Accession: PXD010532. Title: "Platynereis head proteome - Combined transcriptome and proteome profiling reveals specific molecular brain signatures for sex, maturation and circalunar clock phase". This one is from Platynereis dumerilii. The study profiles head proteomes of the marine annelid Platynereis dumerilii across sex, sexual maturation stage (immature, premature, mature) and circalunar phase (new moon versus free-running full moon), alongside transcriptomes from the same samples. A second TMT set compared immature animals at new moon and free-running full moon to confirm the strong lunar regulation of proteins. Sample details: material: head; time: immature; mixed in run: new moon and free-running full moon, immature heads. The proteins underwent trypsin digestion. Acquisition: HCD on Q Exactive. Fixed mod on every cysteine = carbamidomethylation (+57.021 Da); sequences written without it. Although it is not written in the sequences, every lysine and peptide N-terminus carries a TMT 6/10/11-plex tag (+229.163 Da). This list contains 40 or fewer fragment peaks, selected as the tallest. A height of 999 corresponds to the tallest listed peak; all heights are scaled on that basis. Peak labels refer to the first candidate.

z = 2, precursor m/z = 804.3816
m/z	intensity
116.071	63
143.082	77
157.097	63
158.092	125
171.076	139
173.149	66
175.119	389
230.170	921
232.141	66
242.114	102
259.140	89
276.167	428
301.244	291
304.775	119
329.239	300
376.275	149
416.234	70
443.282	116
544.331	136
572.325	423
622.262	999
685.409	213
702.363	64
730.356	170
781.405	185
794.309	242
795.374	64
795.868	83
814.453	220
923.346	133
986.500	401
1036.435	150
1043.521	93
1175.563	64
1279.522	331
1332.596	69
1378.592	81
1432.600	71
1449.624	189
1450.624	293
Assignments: 622.262 = y5+, 230.170 = intact tag, 276.167 = y2+, 572.325 = b3+, 986.500 = b7+, 175.119 = y1+, 1279.522 = y11+, 329.239 = b1+, 301.244 = a1+, 794.309 = y7+, 814.453 = b5+, 685.409 = b4+, 1036.435 = y9+, 544.331 = a3+, 923.346 = y8+, 158.092 = y1-NH3+, 443.282 = b2+, 1043.521 = b8+, 259.140 = y2-NH3+, 795.868 = parent-NH3++, 1332.596 = b10+, 795.374 = parent-H2O++
First choice: VNEIEGN(+0.98)GCETR [99%]
Modifications: deamidation on N7; Molecular formula: C61[13C]4H107N18[15N]O26S; Calculated monoisotopic mass: 1606.7460 Da; Share of listed intensity explained: 75%; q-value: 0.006; Protein match: Giant globin linker protein (L2a, A0A7U1GJL6); Precursor neutral mass: 1606.749 Da